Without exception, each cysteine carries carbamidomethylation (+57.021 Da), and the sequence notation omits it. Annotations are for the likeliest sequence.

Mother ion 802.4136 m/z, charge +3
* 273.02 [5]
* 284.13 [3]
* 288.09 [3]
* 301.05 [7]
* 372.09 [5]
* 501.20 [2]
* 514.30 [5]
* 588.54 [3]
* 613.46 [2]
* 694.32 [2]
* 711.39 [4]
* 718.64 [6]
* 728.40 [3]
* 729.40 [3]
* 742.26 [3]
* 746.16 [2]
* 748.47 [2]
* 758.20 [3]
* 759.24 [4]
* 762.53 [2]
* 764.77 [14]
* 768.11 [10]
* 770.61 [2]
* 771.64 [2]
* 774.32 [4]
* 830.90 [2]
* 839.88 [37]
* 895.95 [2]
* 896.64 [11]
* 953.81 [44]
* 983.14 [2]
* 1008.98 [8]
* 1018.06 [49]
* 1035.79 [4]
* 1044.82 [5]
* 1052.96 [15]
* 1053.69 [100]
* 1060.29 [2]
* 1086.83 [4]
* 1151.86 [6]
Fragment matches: 288.09 (y2 +IR); 514.30 (y4 +PE); 613.46 (y5 +V); 588.54 (y10^2); 718.64 (y12^2 +FI); 839.88 (y14^2 +NQ); 895.95 (y15^2 +L); 1052.96 (y18^2 +AEN); 764.77 (y19^3 +W); 301.05 (b2 +NW); 372.09 (b3 +A); 501.20 (b4 +E); 728.40 (b6 +NL); 284.13 (b2-NH3); 273.02 (a2); 1008.98 (y17-NH3^2 or y17-H2O^2)
Candidate peptides:
1. NWAENLNQFIETGFKVPEIR (99%)
Precursor error: +0.6 ppm
Bond coverage: 11 of 19
Source protein: Apolipoprotein B (APOB, A0A8V0XV56)
Protein positions: 2563-2582
Species: Gallus gallus

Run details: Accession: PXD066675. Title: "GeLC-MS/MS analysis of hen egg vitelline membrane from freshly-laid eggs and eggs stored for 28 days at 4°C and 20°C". Organism(s): Gallus gallus. Conditions of this sample: strain: Lohmann Tradition laying hens; material: egg vitelline membrane; time: 28 days storage; treatment: storage at 20 °C. enzyme=trypsin. Instrument for these spectra: LTQ Orbitrap Velos. Fragment tolerance: 0.5 m/z.